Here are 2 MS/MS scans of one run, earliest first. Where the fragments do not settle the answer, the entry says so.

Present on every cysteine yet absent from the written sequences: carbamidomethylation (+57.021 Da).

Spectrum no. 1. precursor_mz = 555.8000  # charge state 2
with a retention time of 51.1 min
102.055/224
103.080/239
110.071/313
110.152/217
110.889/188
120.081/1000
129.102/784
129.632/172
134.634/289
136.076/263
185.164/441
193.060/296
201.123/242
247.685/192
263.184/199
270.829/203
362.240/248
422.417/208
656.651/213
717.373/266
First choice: unassigned

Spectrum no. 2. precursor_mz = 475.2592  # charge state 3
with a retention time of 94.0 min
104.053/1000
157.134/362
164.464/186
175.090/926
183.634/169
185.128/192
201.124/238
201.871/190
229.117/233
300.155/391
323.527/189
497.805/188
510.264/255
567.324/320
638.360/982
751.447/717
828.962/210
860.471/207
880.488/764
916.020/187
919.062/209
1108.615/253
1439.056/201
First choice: MALDIEIATYRK
Estimated probability: 0.45
Competing matches: LALDMEIATYRK (confidence 0.45)
More than one sequence is compatible with the scan.
Ion assignments (best match): {"104.053": "imm M", "157.134": "int(AL-CO)", "175.090": "a2", "185.128": "int(AL)", "201.124": "int(LD-CO)", "229.117": "int(LD)", "300.155": "int(ALD)", "567.324": "y4", "638.360": "y5", "751.447": "y6", "880.488": "y7"}

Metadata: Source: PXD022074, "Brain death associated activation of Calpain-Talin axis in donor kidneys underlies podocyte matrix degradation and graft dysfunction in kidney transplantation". Sample origin: Homo sapiens. Sample details: run type: fraction series; material: kidney cortex biopsy, pooled; fraction: gel slice 13. Protease for the digest: trypsin. Instrument of acquisition: Q Exactive HF.